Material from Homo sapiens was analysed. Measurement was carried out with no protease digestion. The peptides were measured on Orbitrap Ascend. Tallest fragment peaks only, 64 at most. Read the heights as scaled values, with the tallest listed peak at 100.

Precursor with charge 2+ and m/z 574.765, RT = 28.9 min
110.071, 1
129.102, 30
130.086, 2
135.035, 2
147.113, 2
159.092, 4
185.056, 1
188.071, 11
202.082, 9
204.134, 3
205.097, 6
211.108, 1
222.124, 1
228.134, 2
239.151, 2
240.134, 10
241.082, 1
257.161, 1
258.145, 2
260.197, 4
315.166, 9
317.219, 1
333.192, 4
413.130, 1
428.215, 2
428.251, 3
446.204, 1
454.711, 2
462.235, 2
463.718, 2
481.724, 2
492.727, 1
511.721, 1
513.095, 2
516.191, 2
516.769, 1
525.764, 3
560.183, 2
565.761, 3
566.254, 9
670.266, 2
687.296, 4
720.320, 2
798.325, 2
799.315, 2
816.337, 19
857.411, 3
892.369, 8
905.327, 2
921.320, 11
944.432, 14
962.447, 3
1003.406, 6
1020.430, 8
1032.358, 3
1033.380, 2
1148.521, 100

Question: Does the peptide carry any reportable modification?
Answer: No, none to report.

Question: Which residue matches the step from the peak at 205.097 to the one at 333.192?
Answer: The two peaks differ by 128.095; this matches lysine (K), residue mass 128.095.

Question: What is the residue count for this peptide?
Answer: 9 residues in total.

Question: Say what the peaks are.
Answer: imm(W) = 159.092, y1 = 205.097, b2-H2O = 239.151, b2-NH3 = 240.134, b2 = 257.161, y2 = 333.192, y3 = 462.235, b8-H2O 2+ = 463.718, p-H2O 2+ = 565.761, p-NH3 2+ = 566.254, b6-NH3 = 670.266, b6 = 687.296, y5 = 720.320, b7-H2O = 798.325, b7-NH3 = 799.315, b7 = 816.337, y7 = 892.369, b8 = 944.432, y8-NH3 = 1003.406, y8 = 1020.430, p = 1148.521

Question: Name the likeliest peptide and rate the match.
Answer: KQGDEEEKW
P(correct): 99%

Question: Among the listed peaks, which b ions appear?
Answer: b2, b6, b7 and b8.

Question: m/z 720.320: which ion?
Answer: m/z 720.320 is y5: the last 5 residues (EEEKW), charge 1+.

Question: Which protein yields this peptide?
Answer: Mothers against decapentaplegic homolog 5 (SMAD5, Q99717), residues 22 to 30; it is shared, with other genes numbering 2.

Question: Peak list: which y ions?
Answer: y1, y2, y3, y5, y7 and y8.